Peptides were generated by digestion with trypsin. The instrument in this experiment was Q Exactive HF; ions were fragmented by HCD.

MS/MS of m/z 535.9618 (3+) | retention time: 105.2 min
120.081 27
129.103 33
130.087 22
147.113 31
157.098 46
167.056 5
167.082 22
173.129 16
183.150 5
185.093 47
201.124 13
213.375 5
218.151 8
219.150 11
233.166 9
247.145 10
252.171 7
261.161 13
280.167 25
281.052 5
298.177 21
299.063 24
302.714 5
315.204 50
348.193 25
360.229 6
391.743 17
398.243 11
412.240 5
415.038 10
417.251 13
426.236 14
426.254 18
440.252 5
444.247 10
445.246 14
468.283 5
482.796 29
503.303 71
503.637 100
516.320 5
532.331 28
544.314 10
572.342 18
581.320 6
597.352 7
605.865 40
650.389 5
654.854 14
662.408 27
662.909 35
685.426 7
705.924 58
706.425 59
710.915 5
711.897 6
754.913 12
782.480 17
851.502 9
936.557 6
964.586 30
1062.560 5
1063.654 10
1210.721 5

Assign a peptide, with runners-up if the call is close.
- PSLFVLS(+79.97)PIKEPAK 0.99

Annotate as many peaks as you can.
503.637 [p-H3PO4^3 13C] | 503.303 [p-H3PO4^3] | 706.425 [y13-H3PO4^2 13C] | 705.924 [y13-H3PO4^2] | 315.204 [y3] | 185.093 [b2] | 157.098 [a2] | 605.865 [y11-H3PO4^2] | 662.909 [y12-H3PO4^2 13C] | 129.103 [y1-H2O] | 147.113 [y1] | 964.586 [y9-H3PO4] | 482.796 [y9-H3PO4^2] | 532.331 [y10-H3PO4^2] | 120.081 [imm(F)] | 662.408 [y12-H3PO4^2] | 348.193 [internal SLF] | 280.167 [b3-H2O] | 167.082 [b2-H2O] | 130.087 [y1-NH3] | 298.177 [b3] | 426.254 [y8-H3PO4^2] | 572.342 [y5] | 391.743 [y7^2] | 782.480 [y7] | 426.236 [y4-H2O] | 445.246 [b4] | 654.854 [y11^2] | 417.251 [a4] | 261.161 [internal LF] | 201.124 [y2-NH3] | 754.913 [y13^2] | 219.150 [internal FV-CO] | 1063.654 [y10-H3PO4] | 444.247 [y4] | 544.314 [b5] | 247.145 [internal FV] | 233.166 [internal LF-CO] | 851.502 [y8-H3PO4] | 218.151 [y2] | 685.426 [y6] | 597.352 [b11-H3PO4^2] | 360.229 [internal LFV] | 581.320 [y10^2] | 936.557 [b9-H3PO4] | 468.283 [internal PIKE] | 1210.721 [y11-H3PO4] | 516.320 [a5] | 1062.560 [y9]